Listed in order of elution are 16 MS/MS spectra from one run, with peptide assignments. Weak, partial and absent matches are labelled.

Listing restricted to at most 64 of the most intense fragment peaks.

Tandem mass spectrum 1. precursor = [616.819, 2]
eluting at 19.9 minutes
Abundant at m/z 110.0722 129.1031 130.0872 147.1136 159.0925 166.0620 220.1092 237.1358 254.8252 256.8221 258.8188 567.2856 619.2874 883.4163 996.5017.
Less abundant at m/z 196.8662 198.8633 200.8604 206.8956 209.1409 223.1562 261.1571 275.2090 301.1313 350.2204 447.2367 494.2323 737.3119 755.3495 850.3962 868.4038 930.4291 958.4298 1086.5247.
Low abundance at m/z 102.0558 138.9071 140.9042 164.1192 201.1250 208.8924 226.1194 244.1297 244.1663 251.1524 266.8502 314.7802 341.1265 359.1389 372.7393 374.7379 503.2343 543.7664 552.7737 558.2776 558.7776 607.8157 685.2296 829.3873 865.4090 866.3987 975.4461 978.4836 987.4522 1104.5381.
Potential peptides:
- VHIQAEEEKK and a sodium ion in place of a proton (+21.982 Da), position not fixed by the fragments [0.90]
Organism: Candida albicans | Measured neutral mass: 1231.623 Da
What each peak is: immonium E (102.0558), immonium H (110.0722), y1-18 (129.1031), y1-17 (130.0872), y1 (147.1136), a2 (209.1409), internal HI-28 (223.1562), b2 (237.1358), internal HI (251.1524), y2 (275.2090), b3 (350.2204), b9^2+ (543.7664), y9-18^2+ (558.2776), y9-18^2+ isotope (558.7776), y9^2+ (567.2856), parent-18^2+ (607.8157), b7 (829.3873), y7-18 (865.4090), y7-17 (866.3987), y7 (883.4163), a8 (930.4291), b8 (958.4298), y8-18 (978.4836), y8 (996.5017), b9 (1086.5247)

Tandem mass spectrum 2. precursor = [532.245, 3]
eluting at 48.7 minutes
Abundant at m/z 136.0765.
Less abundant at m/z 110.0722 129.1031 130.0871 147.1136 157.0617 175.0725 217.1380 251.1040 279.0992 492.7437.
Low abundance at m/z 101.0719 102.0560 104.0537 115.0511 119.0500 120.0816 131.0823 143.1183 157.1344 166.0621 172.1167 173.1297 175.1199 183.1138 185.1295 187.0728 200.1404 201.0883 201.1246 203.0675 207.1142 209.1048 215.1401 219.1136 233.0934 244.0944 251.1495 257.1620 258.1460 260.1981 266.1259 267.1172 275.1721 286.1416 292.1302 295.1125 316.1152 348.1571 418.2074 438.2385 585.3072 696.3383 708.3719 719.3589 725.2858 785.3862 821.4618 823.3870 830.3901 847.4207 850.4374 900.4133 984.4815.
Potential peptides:
- SDYMIHQDTNEIK at M+1 [0.90]
Modified residues: none | Calculated mass: 1592.7141 Da | Matched intensity: 56% | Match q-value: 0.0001 | Organism: Candida albicans | Measured neutral mass: 1593.713 Da (M+1 peak) | Residues whose order the peaks leave open: S1-D2, Y3-I5, D8-E11
What each peak is: immonium Q (101.0719), immonium E (102.0560), immonium M (104.0537), immonium H (110.0722), y1-18 (129.1031), y1-17 (130.0871), immonium Y (136.0765), y1 (147.1136), a2 (175.0725), b2 (203.0675), internal QD (244.0944), internal DY-28 (251.1040), internal IH (251.1495), y2 (260.1981), internal HQ (266.1259), internal YM-28 (267.1172), internal DY (279.0992), internal YM (295.1125), y8^2+ (492.7437), y11^2+ (696.3383), y6 (719.3589), y7-17 (830.3901), y7 (847.4207), y8 (984.4815)

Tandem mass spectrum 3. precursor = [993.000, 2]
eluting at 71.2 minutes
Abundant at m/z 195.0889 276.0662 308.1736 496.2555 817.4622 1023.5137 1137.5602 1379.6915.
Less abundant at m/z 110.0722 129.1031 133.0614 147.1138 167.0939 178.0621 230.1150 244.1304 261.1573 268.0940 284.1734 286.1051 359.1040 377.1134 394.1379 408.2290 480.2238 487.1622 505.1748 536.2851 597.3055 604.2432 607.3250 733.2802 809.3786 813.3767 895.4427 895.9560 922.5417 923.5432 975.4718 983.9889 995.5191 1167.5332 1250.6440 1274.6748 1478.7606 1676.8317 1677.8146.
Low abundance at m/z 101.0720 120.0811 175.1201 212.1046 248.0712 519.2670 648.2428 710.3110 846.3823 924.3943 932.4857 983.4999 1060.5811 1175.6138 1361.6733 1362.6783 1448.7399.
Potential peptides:
- GHLGDTEVDKDPLAQFNK at M+1 [0.99]
Modified residues: none | Calculated mass: 1982.9698 Da | Matched intensity: 43% | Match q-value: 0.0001 | Organism: Candida albicans | Measured neutral mass: 1983.985 Da (M+1 peak) | Residues whose order the peaks leave open: G1-H2, G4-D5, T6-E7, P12-L13
What each peak is: immonium Q (101.0720), immonium H (110.0722), immonium F (120.0811), y1-18 (129.1031), y1 (147.1138), a2 (167.0939), b2 (195.0889), y2-17 (244.1304), y2 (261.1573), b3 (308.1736), y3 (408.2290), b5 (480.2238), y4-17 (519.2670), y4 (536.2851), y5 (607.3250), b7 (710.3110), b8 (809.3786), y7 (817.4622), y16^2+ (895.4427), y8 (932.4857), parent-18^2+ (983.4999), parent-17^2+ (983.9889), y9 (1060.5811), b11 (1167.5332), y10 (1175.6138), y11 (1274.6748), y15 (1676.8317)

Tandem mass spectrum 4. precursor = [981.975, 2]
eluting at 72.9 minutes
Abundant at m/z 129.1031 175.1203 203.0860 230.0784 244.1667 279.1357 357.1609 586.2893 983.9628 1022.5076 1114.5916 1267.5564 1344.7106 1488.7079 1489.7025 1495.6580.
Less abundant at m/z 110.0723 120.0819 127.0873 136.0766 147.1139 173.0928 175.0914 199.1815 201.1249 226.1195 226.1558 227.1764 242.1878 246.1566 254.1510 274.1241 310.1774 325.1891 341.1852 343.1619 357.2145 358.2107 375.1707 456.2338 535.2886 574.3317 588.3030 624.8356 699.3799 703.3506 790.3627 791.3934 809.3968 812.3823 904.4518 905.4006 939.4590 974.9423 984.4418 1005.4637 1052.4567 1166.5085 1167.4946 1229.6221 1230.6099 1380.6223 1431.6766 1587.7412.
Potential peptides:
- AMATVGSDDPINSENTLAR at M+1 [0.99]
Modified residues: none | Calculated mass: 1960.9160 Da | Matched intensity: 28% | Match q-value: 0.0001 | Organism: Candida albicans | Measured neutral mass: 1961.935 Da (M+1 peak) | Residues whose order the peaks leave open: A1-M2, S7-D8, P10-I11, N12-E14, N15-L17
What each peak is: a2 (175.0914), y1 (175.1203), b2 (203.0860), y2 (246.1566), b3 (274.1241), internal PIN (325.1891), b4-18 (357.1609), b4 (375.1707), b5-18 (456.2338), y5 (574.3317), y8 (904.4518), y10 (1114.5916), y11 (1229.6221), y13 (1431.6766), y14 (1488.7079), y14 isotope (1489.7025), y15 (1587.7412)

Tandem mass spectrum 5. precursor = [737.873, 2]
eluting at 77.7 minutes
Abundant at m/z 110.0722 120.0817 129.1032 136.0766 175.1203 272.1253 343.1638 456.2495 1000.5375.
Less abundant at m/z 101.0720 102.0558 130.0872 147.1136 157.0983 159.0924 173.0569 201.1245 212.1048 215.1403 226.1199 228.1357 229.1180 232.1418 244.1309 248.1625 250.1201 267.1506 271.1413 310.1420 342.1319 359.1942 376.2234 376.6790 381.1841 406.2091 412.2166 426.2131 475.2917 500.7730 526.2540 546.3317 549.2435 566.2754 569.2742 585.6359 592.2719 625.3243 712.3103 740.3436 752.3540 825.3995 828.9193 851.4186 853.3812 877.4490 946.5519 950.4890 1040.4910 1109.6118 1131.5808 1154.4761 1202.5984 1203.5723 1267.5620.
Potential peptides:
- DGVAMPEDIAVQTK at M+1 [0.99]
Modified residues: none | Calculated mass: 1472.7181 Da | Matched intensity: 42% | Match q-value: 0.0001 | Measured neutral mass: 1473.731 Da (M+1 peak) | Residues whose order the peaks leave open: D1-G2, P6-I9
What each peak is: immonium Q (101.0720), immonium E (102.0558), y1-18 (129.1032), y1-17 (130.0872), y1 (147.1136), b2 (173.0569), internal GVA (228.1357), a3 (244.1309), y2 (248.1625), b3 (272.1253), internal PED (342.1319), b4 (343.1638), y3-17 (359.1942), y3 (376.2234), y4 (475.2917), y9^2+ (500.7730), internal PEDIA (526.2540), y5 (546.3317), internal PEDIAV (625.3243), y9 (1000.5375), y10 (1131.5808)

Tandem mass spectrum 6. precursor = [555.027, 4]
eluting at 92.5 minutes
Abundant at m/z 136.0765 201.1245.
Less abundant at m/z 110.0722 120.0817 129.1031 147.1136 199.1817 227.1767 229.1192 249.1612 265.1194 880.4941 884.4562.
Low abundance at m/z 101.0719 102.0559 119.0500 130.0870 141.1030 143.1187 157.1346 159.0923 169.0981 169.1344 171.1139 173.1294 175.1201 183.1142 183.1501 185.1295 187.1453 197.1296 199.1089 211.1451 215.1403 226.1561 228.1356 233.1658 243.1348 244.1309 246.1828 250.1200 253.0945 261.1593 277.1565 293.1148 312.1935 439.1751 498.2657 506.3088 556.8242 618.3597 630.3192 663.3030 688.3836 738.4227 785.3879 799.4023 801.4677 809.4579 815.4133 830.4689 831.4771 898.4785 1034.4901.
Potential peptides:
- YLELWHDPKEEIEC(+57.02)QVK at M+1 [0.90]
Modified residues: carbamidomethylation on C14 | Calculated mass: 2215.0620 Da | Matched intensity: 36% | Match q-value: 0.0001 | Organism: Candida albicans | Measured neutral mass: 2216.079 Da (M+1 peak) | Residues whose order the peaks leave open: Y1-L2, E3-D7, P8-K9, E10-Q15
What each peak is: immonium Q (101.0719), immonium E (102.0559), immonium H (110.0722), y1-18 (129.1031), y1-17 (130.0870), immonium Y (136.0765), y1 (147.1136), immonium W (159.0923), y2 (246.1828), a2 (249.1612), b2 (277.1565), internal WHD (439.1751), y10^2+ (630.3192), y8 (1034.4901)

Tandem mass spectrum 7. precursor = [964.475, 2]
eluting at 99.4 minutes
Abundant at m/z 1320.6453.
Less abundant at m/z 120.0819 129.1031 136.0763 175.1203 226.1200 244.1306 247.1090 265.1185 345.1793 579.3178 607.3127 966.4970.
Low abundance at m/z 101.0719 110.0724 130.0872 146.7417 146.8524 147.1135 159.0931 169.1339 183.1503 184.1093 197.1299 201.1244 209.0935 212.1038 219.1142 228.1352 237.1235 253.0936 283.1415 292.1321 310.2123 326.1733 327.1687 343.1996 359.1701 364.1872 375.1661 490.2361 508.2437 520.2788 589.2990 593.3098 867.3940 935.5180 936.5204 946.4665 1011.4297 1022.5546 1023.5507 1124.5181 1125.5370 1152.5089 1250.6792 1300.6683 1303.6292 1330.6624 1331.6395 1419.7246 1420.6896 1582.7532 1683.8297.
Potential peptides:
- DKTYVPVLSGANMNFDR at M+1 [0.99]
Modified residues: none | Calculated mass: 1925.9305 Da | Matched intensity: 59% | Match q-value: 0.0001 | Organism: Candida albicans | Measured neutral mass: 1926.935 Da (M+1 peak) | Residues whose order the peaks leave open: D1-K2, P6-V7, S9-D16
What each peak is: immonium F (120.0819), immonium Y (136.0763), internal VP-28 (169.1339), y1 (175.1203), internal VP (197.1299), internal LS (201.1244), b2-18 (226.1200), internal TY-28 (237.1235), b2 (244.1306), internal TY-18 (247.1090), internal TY (265.1185), internal PVL (310.2123), b3-18 (327.1687), b3 (345.1793), internal TYV (364.1872), b4-18 (490.2361), b4 (508.2437), a5 (579.3178), b5-18 (589.2990), b5 (607.3127), y9 (1011.4297), y10 (1124.5181), y12-17 (1303.6292), y12 (1320.6453), y13 (1419.7246), y15 (1683.8297)

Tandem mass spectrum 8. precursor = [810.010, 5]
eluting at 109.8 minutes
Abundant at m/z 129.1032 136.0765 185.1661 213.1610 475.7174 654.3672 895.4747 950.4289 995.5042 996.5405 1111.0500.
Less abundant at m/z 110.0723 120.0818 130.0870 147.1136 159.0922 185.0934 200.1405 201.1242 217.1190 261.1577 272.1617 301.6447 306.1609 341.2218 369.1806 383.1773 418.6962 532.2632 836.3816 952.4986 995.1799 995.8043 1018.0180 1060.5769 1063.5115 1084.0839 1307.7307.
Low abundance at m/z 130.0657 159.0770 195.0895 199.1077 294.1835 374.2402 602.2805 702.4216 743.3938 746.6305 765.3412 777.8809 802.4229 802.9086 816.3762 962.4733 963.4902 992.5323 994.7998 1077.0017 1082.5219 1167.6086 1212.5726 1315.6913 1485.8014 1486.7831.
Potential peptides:
- GHGHVNYANIPSVMYTHPEVAWVGLNEEQLKEQGIK at M+1 [0.90]
Modified residues: none | Calculated mass: 4043.9952 Da | Matched intensity: 33% | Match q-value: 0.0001 | Organism: Candida albicans | Measured neutral mass: 4045.014 Da (M+1 peak) | Residues whose order the peaks leave open: G1-H2, G3-N6, P11-Y15, T16-H17, P18-V23, G24-L25, N26-L30, K31-I35
What each peak is: immonium H (110.0723), y1-18 (129.1032), y1-17 (130.0870), immonium Y (136.0765), y1 (147.1136), immonium W (159.0922), b2 (195.0895), b6^2+ (301.6447), b7^2+ (383.1773), b8^2+ (418.6962), b9^2+ (475.7174), b10^2+ (532.2632), b6 (602.2805), y6 (702.4216), y13^2+ (743.3938), b7 (765.3412), y21^3+ (802.4229), b8 (836.3816), b9 (950.4289), b10 (1063.5115), y19^2+ (1084.0839), y11 (1315.6913), y13 (1485.8014)

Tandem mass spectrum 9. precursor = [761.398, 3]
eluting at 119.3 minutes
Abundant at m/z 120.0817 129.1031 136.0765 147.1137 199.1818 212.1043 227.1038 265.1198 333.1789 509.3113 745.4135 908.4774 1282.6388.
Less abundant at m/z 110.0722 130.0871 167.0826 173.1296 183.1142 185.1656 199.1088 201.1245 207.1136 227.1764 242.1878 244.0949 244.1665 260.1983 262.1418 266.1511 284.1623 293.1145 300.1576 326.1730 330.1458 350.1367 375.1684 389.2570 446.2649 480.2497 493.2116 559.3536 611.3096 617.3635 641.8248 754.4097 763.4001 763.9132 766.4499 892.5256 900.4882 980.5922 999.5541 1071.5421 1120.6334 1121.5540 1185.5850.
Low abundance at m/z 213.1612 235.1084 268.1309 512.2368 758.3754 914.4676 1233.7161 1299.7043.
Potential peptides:
- LKFPTSPEVPNYYGEILADK at M+1 [0.99]
Modified residues: none | Calculated mass: 2280.1678 Da | Matched intensity: 62% | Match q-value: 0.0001 | Organism: Candida albicans | Measured neutral mass: 2281.172 Da (M+1 peak) | Residues whose order the peaks leave open: L1-K2, P4-E8, G14-E15
What each peak is: immonium F (120.0817), y1-18 (129.1031), y1-17 (130.0871), immonium Y (136.0765), y1 (147.1137), internal PT (199.1088), internal IL-28 (199.1818), internal PN (212.1043), internal PE (227.1038), internal IL (227.1764), b2 (242.1878), y2 (262.1418), internal GEI (300.1576), internal PEV (326.1730), y3 (333.1789), internal YGE (350.1367), internal PNY (375.1684), b3 (389.2570), y4 (446.2649), internal PTSPE (512.2368), y5 (559.3536), internal PTSPEV (611.3096), y11^2+ (641.8248), y7 (745.4135), b8 (900.4882), y8 (908.4774), b9 (999.5541), y9 (1071.5421), y10 (1185.5850), y11 (1282.6388)

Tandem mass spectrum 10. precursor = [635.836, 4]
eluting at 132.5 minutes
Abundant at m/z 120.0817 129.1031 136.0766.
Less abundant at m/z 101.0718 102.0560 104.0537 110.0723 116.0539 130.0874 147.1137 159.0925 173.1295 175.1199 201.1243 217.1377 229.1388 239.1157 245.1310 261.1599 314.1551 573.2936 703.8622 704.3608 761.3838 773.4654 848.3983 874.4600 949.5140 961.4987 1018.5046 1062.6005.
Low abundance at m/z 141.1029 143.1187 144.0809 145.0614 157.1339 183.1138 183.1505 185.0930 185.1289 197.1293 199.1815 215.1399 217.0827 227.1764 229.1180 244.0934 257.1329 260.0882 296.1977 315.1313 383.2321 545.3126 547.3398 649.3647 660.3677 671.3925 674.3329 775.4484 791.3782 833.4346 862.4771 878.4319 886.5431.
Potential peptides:
- KTDDLFSAATDQAIISSDIFRPK at M+1 [0.90]
Modified residues: none | Calculated mass: 2538.2966 Da | Matched intensity: 32% | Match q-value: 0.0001 | Organism: Candida albicans | Measured neutral mass: 2539.315 Da (M+1 peak) | Residues whose order the peaks leave open: K1-L5, F6-A8, A9-I14, D18-I19, F20-P22
What each peak is: immonium Q (101.0718), immonium F (120.0817), y1-18 (129.1031), y1-17 (130.0874), y1 (147.1137), y4^3+ (183.1138), internal DQA (315.1313), y4 (547.3398), b5 (573.2936), y6 (775.4484), y7 (862.4771), b8 (878.4319), y8 (949.5140), y9 (1062.6005)

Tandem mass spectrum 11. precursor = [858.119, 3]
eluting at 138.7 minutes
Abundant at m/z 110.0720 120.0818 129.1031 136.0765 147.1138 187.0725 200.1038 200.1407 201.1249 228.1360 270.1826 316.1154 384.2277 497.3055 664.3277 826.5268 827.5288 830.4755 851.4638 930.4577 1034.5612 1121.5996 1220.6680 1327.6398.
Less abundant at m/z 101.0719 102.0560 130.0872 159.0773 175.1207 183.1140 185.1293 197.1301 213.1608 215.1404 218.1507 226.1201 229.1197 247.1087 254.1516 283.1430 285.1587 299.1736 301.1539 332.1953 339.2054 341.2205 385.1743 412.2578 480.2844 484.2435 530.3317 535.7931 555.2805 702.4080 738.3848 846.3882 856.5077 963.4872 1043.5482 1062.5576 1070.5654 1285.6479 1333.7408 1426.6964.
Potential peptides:
- TGSTSSVLAQVLVPGDLVHFSQGDR at M+2 [0.60]
Measured neutral mass: 2571.335 Da (M+2 peak)
What each peak is: immonium Q (101.0719), immonium H (110.0720), immonium F (120.0818), b2 (159.0773), y1 (175.1207), y12^2+ (664.3277), y7 (846.3882), y12 (1327.6398), y13 (1426.6964)

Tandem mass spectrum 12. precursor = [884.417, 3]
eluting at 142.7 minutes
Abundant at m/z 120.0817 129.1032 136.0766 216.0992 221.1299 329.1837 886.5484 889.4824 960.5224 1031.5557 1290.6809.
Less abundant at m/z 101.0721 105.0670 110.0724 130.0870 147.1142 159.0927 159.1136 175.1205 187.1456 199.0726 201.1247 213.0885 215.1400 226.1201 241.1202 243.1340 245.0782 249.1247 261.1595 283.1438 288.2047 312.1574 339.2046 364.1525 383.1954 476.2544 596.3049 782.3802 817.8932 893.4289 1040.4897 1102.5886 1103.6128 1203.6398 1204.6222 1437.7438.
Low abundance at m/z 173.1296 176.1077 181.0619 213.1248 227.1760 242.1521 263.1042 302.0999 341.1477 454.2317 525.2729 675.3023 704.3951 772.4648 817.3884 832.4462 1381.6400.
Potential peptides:
- TFDEGPQIYFAHSDFIWATNYK at M+1 [0.90]
Modified residues: none | Calculated mass: 2649.2176 Da | Matched intensity: 38% | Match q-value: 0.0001 | Organism: Candida albicans | Measured neutral mass: 2650.229 Da (M+1 peak) | Residues whose order the peaks leave open: T1-F2, E4-A11, H12-I16, T19-Y21
What each peak is: immonium Q (101.0721), immonium H (110.0724), immonium F (120.0817), y1-18 (129.1032), y1-17 (130.0870), immonium Y (136.0766), y1 (147.1142), immonium W (159.0927), a2 (221.1299), b2 (249.1247), internal GPQ (283.1438), internal DEG (302.0999), internal PQI (339.2046), b3 (364.1525), y4 (525.2729), y5 (596.3049), y6 (782.3802), y11 (1381.6400)

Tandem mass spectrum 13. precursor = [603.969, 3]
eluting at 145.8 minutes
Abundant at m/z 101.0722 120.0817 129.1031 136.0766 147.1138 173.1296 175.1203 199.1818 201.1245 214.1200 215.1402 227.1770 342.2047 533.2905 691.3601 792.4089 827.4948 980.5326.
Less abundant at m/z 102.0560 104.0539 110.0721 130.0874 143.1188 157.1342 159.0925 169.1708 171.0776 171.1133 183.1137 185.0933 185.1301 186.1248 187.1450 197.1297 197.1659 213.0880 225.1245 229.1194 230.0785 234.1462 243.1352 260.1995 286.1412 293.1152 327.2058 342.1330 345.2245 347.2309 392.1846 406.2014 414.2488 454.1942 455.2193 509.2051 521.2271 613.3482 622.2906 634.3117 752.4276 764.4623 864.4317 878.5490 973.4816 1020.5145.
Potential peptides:
- ELGDGFVADLTSAGMGLR at M+1 [0.90]
Modified residues: none | Calculated mass: 1807.8774 Da | Matched intensity: 28% | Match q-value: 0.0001 | Organism: Candida albicans | Measured neutral mass: 1808.885 Da (M+1 peak) | Residues whose order the peaks leave open: E1-L2, G3-A8, D9-L10, S12-A13, G14-M15, G16-L17
What each peak is: a1 (102.0560), immonium M (104.0539), immonium F (120.0817), y1 (175.1203), a2 (215.1402), b2-18 (225.1245), internal GDG (230.0785), b2 (243.1352), internal LGD (286.1412), y3 (345.2245), b5-18 (454.1942), y5 (533.2905), y7 (691.3601), y8 (792.4089), y10 (1020.5145)

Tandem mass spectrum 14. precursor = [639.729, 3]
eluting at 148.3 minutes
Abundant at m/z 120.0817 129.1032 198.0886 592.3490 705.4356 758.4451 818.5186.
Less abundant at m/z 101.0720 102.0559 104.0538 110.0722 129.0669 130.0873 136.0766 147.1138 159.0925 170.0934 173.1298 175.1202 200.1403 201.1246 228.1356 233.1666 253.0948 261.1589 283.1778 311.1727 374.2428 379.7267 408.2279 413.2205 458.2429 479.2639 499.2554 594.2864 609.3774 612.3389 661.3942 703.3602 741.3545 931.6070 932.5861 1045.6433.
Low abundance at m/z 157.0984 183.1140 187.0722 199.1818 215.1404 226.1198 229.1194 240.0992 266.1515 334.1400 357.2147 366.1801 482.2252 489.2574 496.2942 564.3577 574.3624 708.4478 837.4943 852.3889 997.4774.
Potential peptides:
- LLHDILILNLPSSLNIK at M+1 [0.99]
Modified residues: none | Calculated mass: 1915.1506 Da | Matched intensity: 40% | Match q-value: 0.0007 | Organism: Candida albicans | Measured neutral mass: 1916.165 Da (M+1 peak) | Residues whose order the peaks leave open: L1-D4, S13-L14, N15-I16
What each peak is: immonium H (110.0722), y1-18 (129.1032), y1-17 (130.0873), y1 (147.1138), a2 (199.1818), y3-17 (357.2147), internal LHD (366.1801), y3 (374.2428), y7^2+ (379.7267), b4 (479.2639), internal PSSLN (499.2554), a5 (564.3577), y5 (574.3624), b5 (592.3490), internal PSSLNI (612.3389), y6 (661.3942), b6 (705.4356), y7 (758.4451), b7 (818.5186), b8 (931.6070), b9 (1045.6433)

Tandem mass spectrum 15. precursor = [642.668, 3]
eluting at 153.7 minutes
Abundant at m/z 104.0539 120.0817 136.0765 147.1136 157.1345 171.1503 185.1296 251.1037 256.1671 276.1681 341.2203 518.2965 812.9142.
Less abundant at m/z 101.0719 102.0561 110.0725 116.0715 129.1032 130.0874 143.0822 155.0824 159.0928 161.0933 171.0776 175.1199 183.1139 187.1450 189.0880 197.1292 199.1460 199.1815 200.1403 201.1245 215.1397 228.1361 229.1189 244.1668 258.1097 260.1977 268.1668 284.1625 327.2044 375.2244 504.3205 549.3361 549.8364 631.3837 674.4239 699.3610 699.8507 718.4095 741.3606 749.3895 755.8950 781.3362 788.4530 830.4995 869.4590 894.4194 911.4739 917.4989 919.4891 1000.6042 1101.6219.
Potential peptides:
- STLNIDDLLSNSILETR and a sodium ion in place of a proton (+21.982 Da), position not fixed by the fragments [0.90]
Organism: Candida albicans | Measured neutral mass: 1924.982 Da
What each peak is: immonium E (102.0561), a2 (161.0933), b2-18 (171.0776), y1 (175.1199), b2 (189.0880), y2 (276.1681), b3-18 (284.1625), internal LNI (341.2203), y4 (518.2965), y5 (631.3837), y6 (718.4095), y13^2+ (755.8950), b7 (781.3362), y14^2+ (812.9142), y15^2+ (869.4590), b8 (894.4194), y16-17^2+ (911.4739), y8 (919.4891)

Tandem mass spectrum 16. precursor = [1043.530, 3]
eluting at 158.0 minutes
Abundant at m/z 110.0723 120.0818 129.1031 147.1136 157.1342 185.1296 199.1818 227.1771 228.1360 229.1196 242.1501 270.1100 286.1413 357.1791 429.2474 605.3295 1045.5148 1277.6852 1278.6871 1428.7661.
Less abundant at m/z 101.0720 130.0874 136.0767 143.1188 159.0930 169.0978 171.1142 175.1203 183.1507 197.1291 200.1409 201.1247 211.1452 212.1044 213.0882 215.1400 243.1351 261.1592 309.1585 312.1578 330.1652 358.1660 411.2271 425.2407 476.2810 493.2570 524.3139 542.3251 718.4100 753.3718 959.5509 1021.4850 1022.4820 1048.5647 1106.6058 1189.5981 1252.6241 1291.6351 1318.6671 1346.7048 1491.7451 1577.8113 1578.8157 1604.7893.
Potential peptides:
- IQHNPYGPNPGDFLSNVGNFQLIESTLR at M+1 [0.75]
- IQHNPYGPNPGDFLSN(+0.98)VGNFQLIESTLR [0.10]
Either deamidation, or the instrument picked a heavier isotope.
Organism: Candida albicans | Measured neutral mass: 3127.568 Da (M+1 peak)
What each peak is, taking the likeliest candidate: immonium Q (101.0720), immonium H (110.0723), immonium F (120.0818), immonium Y (136.0767), y1 (175.1203), b2 (242.1501), internal PGD (270.1100), internal PNP (309.1585), internal IES-18 (312.1578), internal IES (330.1652), y4 (476.2810), b4 (493.2570), y5 (605.3295), y6 (718.4100), b6 (753.3718), y8 (959.5509), b9 (1021.4850), b9 isotope (1022.4820), y19-17^2+ (1045.5148), y9 (1106.6058), y11 (1277.6852), y11 isotope (1278.6871), y14 (1577.8113), y14 isotope (1578.8157)

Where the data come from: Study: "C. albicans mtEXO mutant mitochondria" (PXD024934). Species sampled: Candida albicans. The sample: material: isolated mitochondria; extract: FASP trypsin digest. The digestion used trypsin. Fragment spectra were generated by HCD and measured on LTQ Orbitrap Elite.